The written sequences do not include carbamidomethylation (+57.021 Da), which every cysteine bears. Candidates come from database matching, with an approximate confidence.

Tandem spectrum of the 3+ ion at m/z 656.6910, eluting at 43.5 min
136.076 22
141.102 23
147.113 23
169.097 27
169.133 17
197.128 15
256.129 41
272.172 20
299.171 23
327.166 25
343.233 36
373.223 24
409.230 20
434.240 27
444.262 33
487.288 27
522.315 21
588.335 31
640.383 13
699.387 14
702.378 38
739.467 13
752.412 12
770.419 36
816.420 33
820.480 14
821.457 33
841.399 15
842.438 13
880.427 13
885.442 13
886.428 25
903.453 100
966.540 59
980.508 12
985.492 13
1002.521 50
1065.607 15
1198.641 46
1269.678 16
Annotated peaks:
- y(9), 903.45
- b(10), 966.54
- y(10), 1002.52
- y(12), 1198.64
- b(3), 256.13
- y(7), 702.38
- b(8), 770.42
- y(3), 343.23
- y(16)++, 821.46
- int. APFK, 444.26
- y(8), 816.42
- y(6), 588.34
- b(9)++, 434.24
- y(5), 487.29
- int. PA, 169.10
- b(4), 327.17
- y(9)-NH3, 886.43
- int. PFK, 373.22
- a(4), 299.17
- int. PA-CO, 141.10
- y(1), 147.11
- int. PV-CO, 169.13
- y(13), 1269.68
- b(11), 1065.61
- int. PV, 197.13
- b(7), 699.39
- y(9)-H2O, 885.44
- y(10)-NH3, 985.49
- int. PFKAPV, 640.38
- b(8)-H2O, 752.41
Peptide: TGPAPFKAPVVSNNTGSPVK - 0.99
Mods: none
Formula: C88H142N24O27
Theoretical neutral mass: 1967.0476 Da
Error: +1.8 ppm
Explained intensity: 85%
Cleavages seen: 13 of 19
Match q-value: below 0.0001
Measured neutral mass: 1967.051 Da

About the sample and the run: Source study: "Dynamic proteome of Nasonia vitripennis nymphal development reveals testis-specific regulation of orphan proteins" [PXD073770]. The sample was obtained from Nasonia vitripennis. Digestion: trypsin. Acquisition instrument: Q Exactive HF.